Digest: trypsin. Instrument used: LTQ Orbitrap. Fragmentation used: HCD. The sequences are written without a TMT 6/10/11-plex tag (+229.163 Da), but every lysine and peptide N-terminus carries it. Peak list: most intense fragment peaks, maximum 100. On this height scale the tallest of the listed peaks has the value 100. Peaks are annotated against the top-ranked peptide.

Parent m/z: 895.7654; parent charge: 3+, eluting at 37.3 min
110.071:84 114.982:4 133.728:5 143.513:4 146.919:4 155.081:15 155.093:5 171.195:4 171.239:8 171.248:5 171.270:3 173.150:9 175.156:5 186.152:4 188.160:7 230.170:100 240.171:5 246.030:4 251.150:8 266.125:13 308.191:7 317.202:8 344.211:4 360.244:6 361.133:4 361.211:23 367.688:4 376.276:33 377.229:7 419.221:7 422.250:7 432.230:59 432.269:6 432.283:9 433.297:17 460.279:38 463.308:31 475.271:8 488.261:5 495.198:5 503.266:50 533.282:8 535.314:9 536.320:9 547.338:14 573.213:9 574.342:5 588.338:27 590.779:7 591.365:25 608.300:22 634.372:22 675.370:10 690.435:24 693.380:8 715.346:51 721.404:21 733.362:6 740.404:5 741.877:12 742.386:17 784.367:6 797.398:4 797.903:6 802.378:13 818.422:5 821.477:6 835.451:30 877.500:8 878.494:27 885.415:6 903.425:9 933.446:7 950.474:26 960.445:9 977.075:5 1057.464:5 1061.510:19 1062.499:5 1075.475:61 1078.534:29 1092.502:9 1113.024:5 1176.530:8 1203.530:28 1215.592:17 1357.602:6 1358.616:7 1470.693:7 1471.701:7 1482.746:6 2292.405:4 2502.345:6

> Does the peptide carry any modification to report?
No, nothing to report.

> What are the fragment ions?
y1 +K	376.276
y2 +G	433.297
y3 +N	547.338
y4 +S	634.372
y5 +S	721.404
y6 +N	835.451
y7 +D	950.474
y8 +Q	1078.534
y9 +H	1215.592
y9^2	608.300
y12 +PGL	1482.746
y12^2	741.877
b1 +S	317.202
b2 +D	432.230
b3 +A	503.266
b5 +PD	715.346
b6 +S	802.378
b7 +T	903.425
b8 +G	960.445
b9 +D	1075.475
b10 +Q	1203.530
b12 +PG	1357.602
b13 +L	1470.693
y6-NH3	818.422
y7-NH3	933.446
y8-NH3	1061.510
y12-NH3^2	733.362
y13-NH3^2	797.398
y21-NH3^2	1176.530
b6-H2O	784.367
b7-H2O	885.415
b9-H2O	1057.464
a3	475.271
int. PG	155.081
int. LH	251.150
int. HQ	266.125
int. DSTG	361.133
int. HQDN	495.198
int. PGLHQ	533.282
int. PDSTGD	573.213
immonium H	110.071
cleaved tag	230.170
y13-NH3^2 isotope	797.903
b12 isotope	1358.616
b13 isotope	1471.701

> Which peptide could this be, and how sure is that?
1) SDAPDSTGDQPGLHQDNSSNGK: very strong, 99%

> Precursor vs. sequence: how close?
Expected m/z 895.7633; deviation +2.4 ppm.